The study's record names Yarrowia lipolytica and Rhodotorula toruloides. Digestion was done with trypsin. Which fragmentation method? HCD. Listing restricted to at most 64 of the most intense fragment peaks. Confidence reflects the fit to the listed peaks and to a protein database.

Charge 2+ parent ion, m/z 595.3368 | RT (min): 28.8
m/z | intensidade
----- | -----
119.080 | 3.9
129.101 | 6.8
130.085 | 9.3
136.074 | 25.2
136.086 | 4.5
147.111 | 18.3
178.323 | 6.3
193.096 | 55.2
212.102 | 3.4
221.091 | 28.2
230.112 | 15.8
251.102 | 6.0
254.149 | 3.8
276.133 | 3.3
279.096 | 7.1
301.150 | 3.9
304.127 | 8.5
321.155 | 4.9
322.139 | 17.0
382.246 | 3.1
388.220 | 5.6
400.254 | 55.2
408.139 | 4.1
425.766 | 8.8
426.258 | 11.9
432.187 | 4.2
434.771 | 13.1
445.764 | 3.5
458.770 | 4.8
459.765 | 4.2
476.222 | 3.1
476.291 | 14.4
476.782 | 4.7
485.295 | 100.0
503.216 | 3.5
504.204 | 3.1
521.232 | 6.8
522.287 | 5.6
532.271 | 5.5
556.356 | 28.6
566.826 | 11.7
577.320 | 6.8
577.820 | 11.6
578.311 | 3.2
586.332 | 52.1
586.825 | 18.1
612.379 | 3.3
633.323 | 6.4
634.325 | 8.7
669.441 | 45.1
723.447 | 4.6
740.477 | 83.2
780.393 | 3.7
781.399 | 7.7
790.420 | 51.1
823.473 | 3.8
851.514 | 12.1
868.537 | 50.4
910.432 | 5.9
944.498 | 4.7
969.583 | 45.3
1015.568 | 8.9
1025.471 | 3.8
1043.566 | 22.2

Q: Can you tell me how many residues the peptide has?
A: 11 amino acid residues.

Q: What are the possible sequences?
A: GYTQALRPGVK
Probability correct: 0.99
Other contenders: nothing close

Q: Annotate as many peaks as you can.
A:
485.295 → y9++
740.477 → y7
193.096 → a2
400.254 → y4
586.332 → prec-H2O++
790.420 → b7
868.537 → y8
969.583 → y9
669.441 → y6
556.356 → y5
221.091 → b2
136.074 → imm(Y)
1043.566 → b10
147.111 → y1
586.825 → prec-NH3++
322.139 → b3
230.112 → int(TQ)
476.291 → y9-H2O++
434.771 → y8++
851.514 → y8-NH3
426.258 → y8-NH3++
566.826 → y10++
130.085 → y1-NH3
1015.568 → a10
634.325 → b6
304.127 → b3-H2O
521.232 → b5
129.101 → y1-H2O
522.287 → b10++
476.782 → y9-NH3++
944.498 → b9
723.447 → y7-NH3
432.187 → b4-H2O
301.150 → int(TQA)
254.149 → int(PGV)
212.102 → int(TQ-H2O)
382.246 → y4-H2O
504.204 → b5-NH3